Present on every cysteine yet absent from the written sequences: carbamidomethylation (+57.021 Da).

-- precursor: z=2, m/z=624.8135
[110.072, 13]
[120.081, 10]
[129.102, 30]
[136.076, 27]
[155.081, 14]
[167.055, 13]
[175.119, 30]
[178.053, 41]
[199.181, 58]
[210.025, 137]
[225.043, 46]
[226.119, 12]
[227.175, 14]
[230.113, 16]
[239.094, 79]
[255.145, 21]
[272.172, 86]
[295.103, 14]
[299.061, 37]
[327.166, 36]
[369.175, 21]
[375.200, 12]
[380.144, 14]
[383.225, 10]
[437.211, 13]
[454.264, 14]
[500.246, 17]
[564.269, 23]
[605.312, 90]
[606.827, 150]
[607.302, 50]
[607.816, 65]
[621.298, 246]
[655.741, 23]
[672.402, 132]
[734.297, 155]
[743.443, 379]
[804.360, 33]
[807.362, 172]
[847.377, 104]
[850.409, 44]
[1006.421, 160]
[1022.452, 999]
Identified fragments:
y_1	175.119
y_2	272.172
y_5	621.298
y_7	807.362
y_10	1022.452
b_2	227.175
y_2-NH3	255.145
a_2	199.181
imm. Y	136.076
First choice: LLGGTGEGYEPR
Estimated probability: 99%
PTMs: none | Theoretical neutral mass: 1247.6146 Da | Matched intensity: 45% | Source protein: Uncharacterized protein (CHLRE_02g140900v5, A0A2K3E441) | Protein positions: 433-444 | Measured neutral mass: 1247.612 Da | Order not fixed by the main ion series: G3-T5, G6-E7, G8-E10

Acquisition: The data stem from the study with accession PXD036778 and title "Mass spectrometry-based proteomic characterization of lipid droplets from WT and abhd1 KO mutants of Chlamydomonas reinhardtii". In terms of species, the sample is from Chlamydomonas reinhardtii. Lipid droplets isolated by sucrose gradient flotation from French-press lysed N-starved cells, detergent and salt washed, trypsin digested, nanoLC-MS/MS on Q Exactive HF, label-free. Conditions of this sample: material: isolated lipid droplets; treatment: nitrogen starvation; genotype: wild type. Digest: trypsin. Measurements were performed with Q Exactive HF as the instrument.